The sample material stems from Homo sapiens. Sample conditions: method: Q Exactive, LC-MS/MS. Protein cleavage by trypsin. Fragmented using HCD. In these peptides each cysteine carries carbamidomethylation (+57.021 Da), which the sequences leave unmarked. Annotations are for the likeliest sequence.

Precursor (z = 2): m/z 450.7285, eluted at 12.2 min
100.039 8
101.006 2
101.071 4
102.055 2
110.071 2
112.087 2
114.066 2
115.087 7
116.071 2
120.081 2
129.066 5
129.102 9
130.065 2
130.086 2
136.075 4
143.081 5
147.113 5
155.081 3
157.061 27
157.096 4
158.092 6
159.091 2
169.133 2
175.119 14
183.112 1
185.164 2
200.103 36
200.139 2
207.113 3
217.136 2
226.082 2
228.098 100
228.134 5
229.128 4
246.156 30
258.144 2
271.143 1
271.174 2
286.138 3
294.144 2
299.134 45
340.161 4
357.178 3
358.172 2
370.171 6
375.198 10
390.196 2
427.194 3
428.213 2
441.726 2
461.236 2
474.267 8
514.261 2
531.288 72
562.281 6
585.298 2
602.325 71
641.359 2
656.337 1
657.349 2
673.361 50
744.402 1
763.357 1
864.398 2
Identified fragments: {"100.039": "b1", "102.055": "imm E", "112.087": "imm R-NH3", "115.087": "int. AA-CO", "129.066": "a2", "129.102": "int. GV-CO", "143.081": "int. AA", "157.061": "b2", "157.096": "int. GV", "158.092": "y1-NH3", "175.119": "y1", "200.103": "a3", "228.098": "b3", "228.134": "int. AGV", "229.128": "y2-NH3", "246.156": "y2", "286.138": "int. GVE", "299.134": "b4", "357.178": "int. AGVE", "358.172": "y3-NH3", "370.171": "b5", "375.198": "y3", "427.194": "b6", "441.726": "prec-H2O^2", "474.267": "y4", "514.261": "y5-NH3", "531.288": "y5", "585.298": "y6-NH3", "602.325": "y6", "656.337": "y7-NH3", "673.361": "y7", "744.402": "y8"}
First choice: [+42.0106]-GGAAAGVEAR
Probability correct: 0.99
Mods: acetylation on the N-terminus; Chemical formula: C36H61N13O14; Explained intensity: 88%; Bonds covered: 9 of 9; From protein: Mitochondrial carrier homolog 1 (MTCH1, Q9NZJ7); Taxon: Homo sapiens